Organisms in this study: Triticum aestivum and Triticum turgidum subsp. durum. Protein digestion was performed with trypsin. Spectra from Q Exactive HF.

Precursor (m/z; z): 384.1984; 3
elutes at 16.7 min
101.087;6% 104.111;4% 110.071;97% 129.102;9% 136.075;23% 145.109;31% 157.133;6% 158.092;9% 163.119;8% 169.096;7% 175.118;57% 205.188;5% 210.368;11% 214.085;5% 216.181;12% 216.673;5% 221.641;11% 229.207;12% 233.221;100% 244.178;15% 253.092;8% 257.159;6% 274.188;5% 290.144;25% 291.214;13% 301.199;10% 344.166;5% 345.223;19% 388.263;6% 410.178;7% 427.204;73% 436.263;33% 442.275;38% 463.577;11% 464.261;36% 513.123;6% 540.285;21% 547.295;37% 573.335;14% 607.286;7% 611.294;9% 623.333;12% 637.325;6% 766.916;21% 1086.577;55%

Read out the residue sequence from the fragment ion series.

Precursor m/z 384.1984 at 3+ works out to 1149.573 Da neutral mass.

y-ion ladder, read starting at the C-terminus, from H2O plus a proton (19.018):
y1 175.118: +156.100 = R
y2 290.144: +115.026 = D
y3 427.204: +137.060 = H
y4 540.285: +113.081 = L/I
What is left from the last y ion to MH+: 610.30 = unidentified residues

Series: b; read from: N-terminus; start: a proton (1.007):
b1 244.178: +243.171 = V with the terminal +144.10
b2 301.199: +57.021 = G
b3 464.261: +163.062 = Y
b4 611.294: +147.033 = M(+15.99)

We match the spectrum to [iTRAQ4plex]-VGYM[Oxidation]LHDR, calculated mass 1149.572 Da. The steps do not tell L from I, so the letters chosen there are not shown by the ladders.

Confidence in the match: confident
Annotated peaks: 175.118 = y(1); 290.144 = y(2); 427.204 = y(3); 540.285 = y(4); 344.166 = y(5)^2+; 244.178 = b(1); 301.199 = b(2); 464.261 = b(3); 611.294 = b(4); 158.092 = y(1)-17; 410.178 = y(3)-17; 547.295 = b(4)-64; 216.181 = a(1); 436.263 = a(3); 253.092 = HD internal; 110.071 = H immonium; 136.075 = Y immonium; 145.109 = whole tag